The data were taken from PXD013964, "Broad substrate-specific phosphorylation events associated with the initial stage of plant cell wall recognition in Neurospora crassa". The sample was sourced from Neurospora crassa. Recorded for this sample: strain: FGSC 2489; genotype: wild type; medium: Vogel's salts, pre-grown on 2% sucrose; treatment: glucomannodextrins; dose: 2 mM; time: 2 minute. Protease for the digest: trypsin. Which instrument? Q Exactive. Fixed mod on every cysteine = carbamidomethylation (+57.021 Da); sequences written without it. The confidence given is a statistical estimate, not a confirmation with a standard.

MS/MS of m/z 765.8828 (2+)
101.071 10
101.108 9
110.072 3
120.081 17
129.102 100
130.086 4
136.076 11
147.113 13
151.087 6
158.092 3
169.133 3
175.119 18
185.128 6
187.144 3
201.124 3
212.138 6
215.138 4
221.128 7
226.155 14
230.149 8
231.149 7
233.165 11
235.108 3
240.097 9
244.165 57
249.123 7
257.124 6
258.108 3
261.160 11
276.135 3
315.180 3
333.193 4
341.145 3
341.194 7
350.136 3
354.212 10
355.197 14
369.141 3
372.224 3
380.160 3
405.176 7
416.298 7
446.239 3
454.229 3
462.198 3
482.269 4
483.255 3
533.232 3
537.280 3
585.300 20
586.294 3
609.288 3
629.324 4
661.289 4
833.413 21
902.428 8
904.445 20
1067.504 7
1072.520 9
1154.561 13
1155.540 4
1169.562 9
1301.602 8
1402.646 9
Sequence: KTFSYAGFEQQPK [very high, 99%]
Mods: none
Formula: C71H103N17O21
Theoretical neutral mass: 1529.7514 Da
Mass error: -0.3 ppm
Backbone bonds with an ion: 10 of 12
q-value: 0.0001
Protein match: T-complex protein 1 subunit eta (NCU09700, Q7S2S6)
Residues: 220-232
Organism: Neurospora crassa
Precursor neutral mass: 1529.751 Da
Residues whose order the peaks leave open: G7-F8, E9-Q10
Assignments: 147.11 [y1], 244.17 [y2], 372.22 [y3], 629.32 [y5], 833.41 [y7], 904.45 [y8], 1067.50 [y9], 1154.56 [y10], 1301.60 [y11], 1402.65 [y12], 230.15 [b2], 902.43 [b8], 129.10 [y1-H2O], 130.09 [y1-NH3], 226.16 [y2-H2O], 354.21 [y3-H2O], 355.20 [y3-NH3], 482.27 [y4-H2O], 483.26 [y4-NH3], 212.14 [b2-H2O], 446.24 [b4-H2O], 101.11 [a1], 221.13 [int(TF-CO)], 235.11 [int(FS)], 240.10 [int(EQ-H2O)], 249.12 [int(TF)], 257.12 [int(QQ)], 258.11 [int(EQ)], 276.14 [int(AGF)], 405.18 [int(FEQ)], 462.20 [int(GFEQ)], 533.23 [int(FEQQ)], 101.07 [imm. Q], 120.08 [imm. F], 136.08 [imm. Y]